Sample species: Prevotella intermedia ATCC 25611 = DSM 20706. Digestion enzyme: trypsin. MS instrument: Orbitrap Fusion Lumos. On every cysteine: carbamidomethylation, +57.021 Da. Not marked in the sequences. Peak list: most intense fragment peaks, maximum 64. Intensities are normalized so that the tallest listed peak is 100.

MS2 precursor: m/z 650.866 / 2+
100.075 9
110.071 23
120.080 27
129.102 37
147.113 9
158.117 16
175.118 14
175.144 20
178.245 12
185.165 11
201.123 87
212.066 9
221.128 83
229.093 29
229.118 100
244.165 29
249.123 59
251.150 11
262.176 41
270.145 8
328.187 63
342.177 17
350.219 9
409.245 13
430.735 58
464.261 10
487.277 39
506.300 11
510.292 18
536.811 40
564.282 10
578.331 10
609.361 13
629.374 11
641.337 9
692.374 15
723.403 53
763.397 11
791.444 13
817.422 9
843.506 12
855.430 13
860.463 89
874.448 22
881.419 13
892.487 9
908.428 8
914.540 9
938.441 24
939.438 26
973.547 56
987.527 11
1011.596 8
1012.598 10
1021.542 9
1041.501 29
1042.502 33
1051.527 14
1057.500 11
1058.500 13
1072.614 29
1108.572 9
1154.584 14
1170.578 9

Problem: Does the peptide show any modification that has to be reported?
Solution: No modifications to list.

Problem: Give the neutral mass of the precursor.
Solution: It is 1299.717 Da, since (m/z − 1.00728) × 2 gives that value.

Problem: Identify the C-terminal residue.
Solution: K, lysine.

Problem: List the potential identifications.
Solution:
  DIVLHDVKFSK (prob. 0.99)

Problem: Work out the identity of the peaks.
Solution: 110.071 -> H immonium, 120.080 -> F immonium, 129.102 -> y(1)-H2O, 147.113 -> y(1), 201.123 -> a(2), 229.118 -> b(2), 251.150 -> int. LH, 328.187 -> b(3), 350.219 -> int. VLH, 430.735 -> y(7)++, 487.277 -> y(8)++, 536.811 -> y(9)++, 578.331 -> b(5), 723.403 -> y(6), 860.463 -> y(7), 973.547 -> y(8), 1072.614 -> y(9)
Another precursor seems to contribute: TFLGGPYGM(ox)NVK [z=2] - 249.123 -> b(2), 564.282 -> y(5), 881.419 -> y(8), 938.441 -> y(9), 1051.527 -> y(10)